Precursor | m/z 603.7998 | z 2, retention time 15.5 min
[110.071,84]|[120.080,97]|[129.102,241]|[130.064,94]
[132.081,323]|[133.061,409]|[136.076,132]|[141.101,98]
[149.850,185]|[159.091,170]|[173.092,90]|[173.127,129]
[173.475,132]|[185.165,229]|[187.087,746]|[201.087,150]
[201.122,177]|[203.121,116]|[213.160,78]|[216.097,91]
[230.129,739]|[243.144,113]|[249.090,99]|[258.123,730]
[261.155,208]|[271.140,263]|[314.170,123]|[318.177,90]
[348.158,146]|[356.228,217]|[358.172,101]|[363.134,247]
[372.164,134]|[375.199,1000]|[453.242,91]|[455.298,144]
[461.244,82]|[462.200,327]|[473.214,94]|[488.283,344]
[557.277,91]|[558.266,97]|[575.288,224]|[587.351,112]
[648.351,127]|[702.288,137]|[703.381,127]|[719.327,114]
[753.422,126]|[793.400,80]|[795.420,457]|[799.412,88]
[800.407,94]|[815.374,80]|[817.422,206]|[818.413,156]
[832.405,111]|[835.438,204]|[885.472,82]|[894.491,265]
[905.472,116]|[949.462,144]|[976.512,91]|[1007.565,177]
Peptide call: AWNTM[Oxidation]VLK[GG]N
Posterior probability: 99%
Formula: C52H83N15O16S
Error: -1.0 ppm
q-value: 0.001
From protein: Glycogen phosphorylase, liver form (Pygl, Q9ET01)
Neutral mass: 1205.585 Da
Residues whose order the peaks leave open: A1-W2
Ions assigned:
[110.071,84] <none>|[120.080,97] <none>|[129.102,241] <none>|[130.064,94] <none>
[132.081,323] <none>|[133.061,409] <y1>|[136.076,132] <none>|[141.101,98] <none>
[149.850,185] <none>|[159.091,170] <imm. W>|[173.092,90] <none>|[173.127,129] <none>
[173.475,132] <none>|[185.165,229] <none>|[187.087,746] <none>|[201.087,150] <none>
[201.122,177] <none>|[203.121,116] <none>|[213.160,78] <none>|[216.097,91] <none>
[230.129,739] <a2>|[243.144,113] <none>|[249.090,99] <none>|[258.123,730] <b2>
[261.155,208] <none>|[271.140,263] <none>|[314.170,123] <none>|[318.177,90] <none>
[348.158,146] <TM[Oxidation]V internal>|[356.228,217] <none>|[358.172,101] <y2-NH3>|[363.134,247] <NTM[Oxidation] internal>
[372.164,134] <b3>|[375.199,1000] <y2>|[453.242,91] <none>|[455.298,144] <VLK[GG] internal>
[461.244,82] <TM[Oxidation]VL internal>|[462.200,327] <NTM[Oxidation]V internal>|[473.214,94] <b4>|[488.283,344] <y3>
[557.277,91] <none>|[558.266,97] <none>|[575.288,224] <none>|[587.351,112] <y4>
[648.351,127] <none>|[702.288,137] <b6-NH3>|[703.381,127] <none>|[719.327,114] <none>
[753.422,126] <none>|[793.400,80] <none>|[795.420,457] <none>|[799.412,88] <none>
[800.407,94] <none>|[815.374,80] <b7-NH3>|[817.422,206] <y6-H2O>|[818.413,156] <y6-NH3>
[832.405,111] <b7>|[835.438,204] <y6>|[885.472,82] <none>|[894.491,265] <none>
[905.472,116] <none>|[949.462,144] <none>|[976.512,91] <none>|[1007.565,177] <none>

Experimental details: This sample is of Mus musculus origin. Experimental condition: material: liver tissue; health: hepatocellular carcinoma. Digest: trypsin. These are HCD spectra acquired on Orbitrap Fusion.